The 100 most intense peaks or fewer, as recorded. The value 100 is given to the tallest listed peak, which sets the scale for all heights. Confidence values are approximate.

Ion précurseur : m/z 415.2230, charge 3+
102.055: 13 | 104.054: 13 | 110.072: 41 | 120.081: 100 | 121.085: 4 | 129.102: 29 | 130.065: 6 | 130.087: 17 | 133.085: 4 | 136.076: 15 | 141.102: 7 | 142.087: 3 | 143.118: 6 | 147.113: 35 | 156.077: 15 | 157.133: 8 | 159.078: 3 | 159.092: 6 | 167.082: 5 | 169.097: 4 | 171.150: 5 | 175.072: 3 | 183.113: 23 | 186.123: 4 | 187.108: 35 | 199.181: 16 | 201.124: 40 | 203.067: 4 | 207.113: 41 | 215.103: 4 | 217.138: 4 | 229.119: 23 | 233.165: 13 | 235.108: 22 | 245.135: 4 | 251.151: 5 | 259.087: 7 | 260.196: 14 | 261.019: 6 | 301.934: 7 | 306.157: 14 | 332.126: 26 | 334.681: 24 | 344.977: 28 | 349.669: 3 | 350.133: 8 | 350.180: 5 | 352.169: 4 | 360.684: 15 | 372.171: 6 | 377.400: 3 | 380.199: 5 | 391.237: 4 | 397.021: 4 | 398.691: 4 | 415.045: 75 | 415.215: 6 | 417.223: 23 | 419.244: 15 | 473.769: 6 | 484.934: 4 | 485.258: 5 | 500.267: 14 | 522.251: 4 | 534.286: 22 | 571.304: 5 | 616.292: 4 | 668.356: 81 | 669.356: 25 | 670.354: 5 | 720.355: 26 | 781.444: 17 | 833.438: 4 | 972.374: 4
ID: LDSFLPAHLCK (prob. 98%)
PTMs: none; Explained intensity: 47%; Bonds covered: 6 of 10; Protein match: FERM domain-containing protein 8 (Frmd8, Q3UFK8); Residues: 197-207; Species: Mus musculus; Order not shown by the fragments: L1-D2, S3-F4, H8-C10
Matched peaks:
110.07  Imm-H
120.08  Imm-F
121.09  Imm-F 13C
129.10  y1-H2O
130.09  y1-NH3
147.11  y1
201.12  a2
229.12  b2
306.16  int(PAH)
332.13  int(DSF-H2O)
334.68  y6²⁺
350.13  int(DSF)
419.24  int(LPAH)
500.27  y4
522.25  int(PAHLC)
571.30  y5
668.36  y6
669.36  y6 13C
670.35  y6 13C2
781.44  y7

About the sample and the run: The sample was sourced from Mus musculus. Experimental condition: strain: C57BL/10J; extract: SDS lysate, MED FASP LysC and trypsin digest. The proteins underwent trypsin digestion. How were the spectra acquired? On Q Exactive HF, using HCD.